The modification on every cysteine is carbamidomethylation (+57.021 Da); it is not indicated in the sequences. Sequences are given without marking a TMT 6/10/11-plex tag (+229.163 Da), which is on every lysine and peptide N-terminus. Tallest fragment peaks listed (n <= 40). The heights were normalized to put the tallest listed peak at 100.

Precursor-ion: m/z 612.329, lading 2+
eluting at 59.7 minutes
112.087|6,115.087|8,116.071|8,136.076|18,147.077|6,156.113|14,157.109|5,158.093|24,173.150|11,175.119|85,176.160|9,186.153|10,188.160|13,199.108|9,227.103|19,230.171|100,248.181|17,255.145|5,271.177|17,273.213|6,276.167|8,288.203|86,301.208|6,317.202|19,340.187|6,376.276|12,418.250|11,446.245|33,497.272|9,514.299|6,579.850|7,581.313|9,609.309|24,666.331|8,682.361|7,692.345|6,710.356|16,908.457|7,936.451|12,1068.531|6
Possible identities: {"SEYTPELR": 0.99}
Mods: only the fixed ones; Calculated mass: 1222.6397 Da; Cleavages seen: 6 of 7; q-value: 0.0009; Precursor neutral mass: 1222.643 Da
Peak annotations: 112.087 immonium R-NH3, 136.076 immonium Y, 157.109 y1-H2O+, 158.093 y1-NH3+, 175.119 y1+, 199.108 internal TP, 227.103 internal PE, 230.171 cleaved tag, 271.177 y2-NH3+, 288.203 y2+, 317.202 b1+, 340.187 internal PEL, 418.250 a2+, 446.245 b2+, 497.272 y4-NH3+, 514.299 y4+, 581.313 a3+, 609.309 b3+, 682.361 a4+, 692.345 b4-H2O+, 710.356 b4+, 908.457 a6+, 936.451 b6+

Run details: The specimen is from Emiliania huxleyi. Quantitative TMT proteomics of whole-cell Emiliania huxleyi proteome over a 24 hour light/dark cycle, and comparing calcifying C-cells with non-calcifying N-cells. The design samples time points across the diel cycle. Enzymatic digestion was performed using trypsin. Spectra were recorded on Q Exactive HF using HCD fragmentation.